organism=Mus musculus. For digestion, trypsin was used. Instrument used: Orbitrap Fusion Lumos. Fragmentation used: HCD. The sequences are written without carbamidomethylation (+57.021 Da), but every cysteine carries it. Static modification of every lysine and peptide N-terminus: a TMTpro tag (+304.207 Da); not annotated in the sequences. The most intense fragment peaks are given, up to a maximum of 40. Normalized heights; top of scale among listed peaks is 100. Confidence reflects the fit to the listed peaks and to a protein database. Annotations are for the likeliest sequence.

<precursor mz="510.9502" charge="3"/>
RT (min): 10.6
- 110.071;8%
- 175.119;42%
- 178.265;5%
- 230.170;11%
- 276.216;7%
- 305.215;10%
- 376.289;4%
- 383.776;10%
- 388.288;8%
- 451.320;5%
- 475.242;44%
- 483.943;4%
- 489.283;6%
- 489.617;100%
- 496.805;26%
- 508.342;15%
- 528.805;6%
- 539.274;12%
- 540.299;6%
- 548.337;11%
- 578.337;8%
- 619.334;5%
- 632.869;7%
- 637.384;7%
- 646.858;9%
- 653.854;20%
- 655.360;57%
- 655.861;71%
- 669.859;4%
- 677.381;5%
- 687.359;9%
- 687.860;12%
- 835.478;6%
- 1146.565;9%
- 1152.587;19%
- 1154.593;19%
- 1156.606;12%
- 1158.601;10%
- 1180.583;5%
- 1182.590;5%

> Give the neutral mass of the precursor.
By the relation M = (m/z − 1.00728) × 3, M is 1529.829 Da.

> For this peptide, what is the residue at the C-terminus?
R (arginine).

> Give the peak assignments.
175.119 (y1); 475.242 (y3); 540.299 (y6++); 528.805 (b4++); 669.859 (b6-H2O++); 489.617 (precursor-CH4SO+++); 110.071 (imm. H); 305.215 (tag ion)

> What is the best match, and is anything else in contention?
M(+15.99)KGDYHR
Conf.: fairly high, 90%

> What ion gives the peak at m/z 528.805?
What appears at m/z 528.805 is b4++, namely the first 4 residues (MKGD), charge 2+.